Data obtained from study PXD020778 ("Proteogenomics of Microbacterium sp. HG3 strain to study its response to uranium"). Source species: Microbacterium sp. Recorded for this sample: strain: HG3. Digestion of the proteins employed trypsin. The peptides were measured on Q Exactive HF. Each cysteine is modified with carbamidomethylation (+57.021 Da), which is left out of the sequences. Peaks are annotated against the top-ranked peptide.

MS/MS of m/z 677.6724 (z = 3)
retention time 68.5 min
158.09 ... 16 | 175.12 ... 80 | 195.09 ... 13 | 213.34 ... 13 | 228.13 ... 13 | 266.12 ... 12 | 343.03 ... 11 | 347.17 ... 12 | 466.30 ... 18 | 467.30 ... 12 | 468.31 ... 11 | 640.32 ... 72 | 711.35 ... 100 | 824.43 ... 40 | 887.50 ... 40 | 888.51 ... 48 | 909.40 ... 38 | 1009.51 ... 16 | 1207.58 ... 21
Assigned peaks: y7 (711.35), y1 (175.12), y6 (640.32), y8 (824.43), b9 (909.40), b12 (1207.58), y1-NH3 (158.09), y10 (1009.51), int(GH) (195.09), int(QV) (228.13), y3 (347.17), int(HQ) (266.12)
Possible peptides:
1. DGGSLDHQVLNALAGHVGDR [90%]
Modifications: none | Formula: C84H135N29O30 | Share of listed intensity explained: 74% | Bonds covered: 7 of 19 | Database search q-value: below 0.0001 | Measured neutral mass: 2029.995 Da